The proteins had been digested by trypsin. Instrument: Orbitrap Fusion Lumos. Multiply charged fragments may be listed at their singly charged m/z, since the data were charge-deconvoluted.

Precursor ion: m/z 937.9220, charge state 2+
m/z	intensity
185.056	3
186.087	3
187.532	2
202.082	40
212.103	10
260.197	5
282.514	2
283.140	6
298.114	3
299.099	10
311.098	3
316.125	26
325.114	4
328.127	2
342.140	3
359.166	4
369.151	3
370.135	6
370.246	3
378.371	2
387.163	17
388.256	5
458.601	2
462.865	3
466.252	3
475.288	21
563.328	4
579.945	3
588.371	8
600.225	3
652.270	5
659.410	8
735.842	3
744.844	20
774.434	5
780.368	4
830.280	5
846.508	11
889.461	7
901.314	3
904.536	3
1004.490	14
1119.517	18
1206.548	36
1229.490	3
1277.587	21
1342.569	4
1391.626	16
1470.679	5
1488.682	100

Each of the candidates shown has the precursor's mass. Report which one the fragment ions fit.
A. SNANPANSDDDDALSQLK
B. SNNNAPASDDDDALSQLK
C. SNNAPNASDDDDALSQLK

C, which is SNNAPNASDDDDALSQLK.

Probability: 0.99
Interpreted peaks:
b2-NH3	185.056
internal NA	186.087
b2	202.082
internal PN	212.103
y2	260.197
internal NAP	283.140
b3-H2O	298.114
b3-NH3	299.099
b3	316.125
a4	359.166
b4-H2O	369.151
b4-NH3	370.135
y3-H2O	370.246
b4	387.163
y3	388.256
y4	475.288
y5	588.371
internal PNASDD	600.225
b7-NH3	652.270
y6	659.410
y14-H2O++	735.842
y14++	744.844
y7	774.434
y15++	780.368
y8	889.461
y9	1004.490
y10	1119.517
y11	1206.548
y12	1277.587
y13	1391.626
y14-H2O	1470.679
y14	1488.682